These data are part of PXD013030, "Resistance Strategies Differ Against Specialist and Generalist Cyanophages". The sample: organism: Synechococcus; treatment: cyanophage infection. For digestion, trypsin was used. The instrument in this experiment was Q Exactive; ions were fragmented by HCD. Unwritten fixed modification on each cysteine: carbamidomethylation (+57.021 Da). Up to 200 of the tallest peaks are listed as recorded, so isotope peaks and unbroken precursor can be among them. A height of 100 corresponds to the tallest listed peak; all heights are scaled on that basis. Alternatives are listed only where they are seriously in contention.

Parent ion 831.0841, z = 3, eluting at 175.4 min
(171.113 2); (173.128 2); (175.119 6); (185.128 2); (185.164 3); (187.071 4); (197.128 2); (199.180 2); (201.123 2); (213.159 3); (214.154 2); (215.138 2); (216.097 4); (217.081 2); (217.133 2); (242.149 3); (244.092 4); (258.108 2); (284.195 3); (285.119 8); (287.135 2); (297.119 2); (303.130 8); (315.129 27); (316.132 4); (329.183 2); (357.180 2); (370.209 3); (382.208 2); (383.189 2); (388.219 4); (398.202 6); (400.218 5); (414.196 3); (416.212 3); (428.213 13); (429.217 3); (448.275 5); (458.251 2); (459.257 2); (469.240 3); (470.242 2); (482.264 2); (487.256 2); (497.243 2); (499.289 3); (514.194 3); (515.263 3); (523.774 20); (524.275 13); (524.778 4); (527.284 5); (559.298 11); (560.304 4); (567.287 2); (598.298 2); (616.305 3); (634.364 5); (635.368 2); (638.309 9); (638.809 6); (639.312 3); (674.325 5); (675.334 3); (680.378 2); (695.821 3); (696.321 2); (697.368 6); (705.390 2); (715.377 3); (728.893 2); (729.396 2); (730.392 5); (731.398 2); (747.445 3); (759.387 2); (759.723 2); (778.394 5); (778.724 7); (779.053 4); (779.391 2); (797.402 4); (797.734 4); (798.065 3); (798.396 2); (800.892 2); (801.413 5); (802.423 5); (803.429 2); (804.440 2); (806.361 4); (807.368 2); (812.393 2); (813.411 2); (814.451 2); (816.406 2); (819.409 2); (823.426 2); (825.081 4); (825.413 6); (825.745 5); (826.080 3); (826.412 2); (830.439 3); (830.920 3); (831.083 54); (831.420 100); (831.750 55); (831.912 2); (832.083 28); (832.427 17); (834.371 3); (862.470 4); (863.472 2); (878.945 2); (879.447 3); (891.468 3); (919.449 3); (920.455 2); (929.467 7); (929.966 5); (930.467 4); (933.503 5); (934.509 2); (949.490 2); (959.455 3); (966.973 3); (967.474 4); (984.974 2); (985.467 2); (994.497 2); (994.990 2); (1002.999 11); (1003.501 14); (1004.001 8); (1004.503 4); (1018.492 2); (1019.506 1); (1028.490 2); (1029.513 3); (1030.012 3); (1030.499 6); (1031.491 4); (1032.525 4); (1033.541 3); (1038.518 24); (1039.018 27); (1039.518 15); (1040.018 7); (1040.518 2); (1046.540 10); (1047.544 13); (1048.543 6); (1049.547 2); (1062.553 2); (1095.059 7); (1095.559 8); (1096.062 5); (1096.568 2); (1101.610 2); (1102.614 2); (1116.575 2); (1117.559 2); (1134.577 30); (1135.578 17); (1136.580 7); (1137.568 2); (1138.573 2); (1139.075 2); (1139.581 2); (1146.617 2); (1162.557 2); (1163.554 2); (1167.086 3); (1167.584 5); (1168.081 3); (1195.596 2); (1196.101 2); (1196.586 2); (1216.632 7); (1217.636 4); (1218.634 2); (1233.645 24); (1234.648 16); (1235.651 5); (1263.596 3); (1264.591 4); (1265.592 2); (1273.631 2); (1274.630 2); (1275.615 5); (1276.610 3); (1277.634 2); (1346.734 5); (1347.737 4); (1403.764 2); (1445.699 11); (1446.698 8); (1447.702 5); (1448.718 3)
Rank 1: TGGSIAFTRPLN(+0.98)GGDPFKDTPWR
P(correct): 99%
Also possible: none close
Precursor error: +0.5 ppm
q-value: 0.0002
Neutral mass: 2490.230 Da
Residues the ladder does not order: P10-L11, G13-D15, F17-K18, P21-W22
Marked peaks: 173.128 int. SI-28, 175.119 y1, 185.128 int. IA, 201.123 int. SI, 216.097 b3, 217.081 int. DT, 285.119 b4-18, 303.130 b4, 329.183 int. GSIA, 383.189 int. PLN(+0.98)G, 388.219 a5, 398.202 b5-18, 416.212 b5, 458.251 y3, 459.257 a6, 469.240 b6-18, 470.242 b6-18 M+1, 487.256 b6, 515.263 y8-17(2+), 523.774 y8(2+), 524.275 y8(2+) M+1, 524.778 y8(2+) M+2, 559.298 y4, 560.304 y4 M+1, 616.305 b7-18, 638.309 y11(2+), 638.809 y11(2+) M+1, 639.312 y11(2+) M+2, 674.325 y5, 675.334 y5 M+1, 695.821 y12(2+), 696.321 y12(2+) M+1, 759.387 y20(3+), 759.723 y20(3+) M+1, 778.394 y21(3+), 778.724 y21(3+) M+1, 779.053 y21(3+) M+2, 779.391 y21(3+) M+3, 797.402 y22(3+), 797.734 y22(3+) M+1, 798.065 y22(3+) M+2, 798.396 y22(3+) M+3, 800.892 y14(2+), 825.081 p-18(3+), 825.413 p-18(3+) M+1, 825.745 p-18(3+) M+2, 826.080 p-18(3+) M+3, 831.083 p(3+), 831.420 p(3+) M+1, 831.750 p(3+) M+2, 832.083 p(3+) M+3, 863.472 a9, 878.945 y15(2+), 879.447 y15(2+) M+1, 891.468 b9, 929.467 y16(2+), 929.966 y16(2+) M+1, 930.467 y16(2+) M+2, 949.490 y7, 966.973 b19(2+), 967.474 b19(2+) M+1, 1002.999 y17(2+), 1003.501 y17(2+) M+1, 1004.001 y17(2+) M+2, 1004.503 y17(2+) M+3, 1029.513 y8-17, 1038.518 y18(2+), 1039.018 y18(2+) M+1, 1039.518 y18(2+) M+2, 1040.018 y18(2+) M+3, 1046.540 y8, 1095.059 y19(2+), 1095.559 y19(2+) M+1, 1096.062 y19(2+) M+2, 1096.568 y19(2+) M+3, 1101.610 b11, 1102.614 b11 M+1, 1138.573 y20(2+), 1139.075 y20(2+) M+1, 1139.581 y20(2+) M+2, 1167.086 y21(2+), 1167.584 y21(2+) M+1, 1168.081 y21(2+) M+2, 1195.596 y22(2+), 1196.101 y22(2+) M+1, 1216.632 b12, 1217.636 b12 M+1, 1218.634 b12 M+2, 1275.615 y11, 1276.610 y11 M+1, 1445.699 b15, 1446.698 b15 M+1, 1447.702 b15 M+2